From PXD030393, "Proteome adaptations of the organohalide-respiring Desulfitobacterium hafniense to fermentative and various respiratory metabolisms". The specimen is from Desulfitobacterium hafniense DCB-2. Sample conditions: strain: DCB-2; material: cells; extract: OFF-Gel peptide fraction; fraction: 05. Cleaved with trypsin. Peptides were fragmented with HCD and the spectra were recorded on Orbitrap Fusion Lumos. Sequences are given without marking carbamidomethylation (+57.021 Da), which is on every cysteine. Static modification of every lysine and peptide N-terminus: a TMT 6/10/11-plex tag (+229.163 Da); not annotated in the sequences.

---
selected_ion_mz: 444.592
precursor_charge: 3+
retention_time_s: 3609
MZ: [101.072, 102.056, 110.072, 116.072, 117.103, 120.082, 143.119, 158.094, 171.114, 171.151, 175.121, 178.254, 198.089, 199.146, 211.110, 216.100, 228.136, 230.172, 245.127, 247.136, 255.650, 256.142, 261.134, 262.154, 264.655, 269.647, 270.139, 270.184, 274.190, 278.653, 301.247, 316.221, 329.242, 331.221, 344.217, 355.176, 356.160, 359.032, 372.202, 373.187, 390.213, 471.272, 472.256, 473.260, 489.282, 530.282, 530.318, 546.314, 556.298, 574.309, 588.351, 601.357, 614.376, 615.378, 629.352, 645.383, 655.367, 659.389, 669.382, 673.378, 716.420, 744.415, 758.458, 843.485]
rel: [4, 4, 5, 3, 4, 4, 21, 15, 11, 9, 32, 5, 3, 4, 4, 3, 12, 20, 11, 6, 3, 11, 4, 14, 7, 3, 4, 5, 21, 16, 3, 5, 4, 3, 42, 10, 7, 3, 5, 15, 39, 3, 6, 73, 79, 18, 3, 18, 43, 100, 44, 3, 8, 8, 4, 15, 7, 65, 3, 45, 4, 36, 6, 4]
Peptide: NETVAVVQSR, 99%
Modifications: only the fixed ones
Molecular formula: C53[13C]4H99N16[15N]O19
Matched intensity: 82%
Bonds covered: 9 of 9
Protein: Formiminotransferase-cyclodeaminase (Dhaf_3495, B8FQ52)
Position in protein: 201-210
Protein's organism: Desulfitobacterium hafniense
Peak labels: y1 = 175.121; y2 = 262.154; y3 = 390.213; y4 = 489.282; y5 = 588.351; y6 = 659.389; y7 = 758.458; b1 = 344.217; b2 = 473.260; b3 = 574.309; b4 = 673.378; b5 = 744.415; b6 = 843.485; y1-NH3 = 158.094; y2-NH3 = 245.127; y3-H2O = 372.202; y3-NH3 = 373.187; y4-H2O = 471.272; y4-NH3 = 472.256; b3-H2O = 556.298; b4-H2O = 655.367; a1 = 316.221; a3 = 546.314; a4 = 645.383; a5 = 716.420; int(VA-CO) = 143.119; int(VA) = 171.114; int(VV-CO) = 171.151; int(QS-H2O) = 198.089; int(VV) = 199.146; int(QS) = 216.100; int(VQ) = 228.136; int(VAV) = 270.184; immonium Q = 101.072; immonium E = 102.056; tag ion = 230.172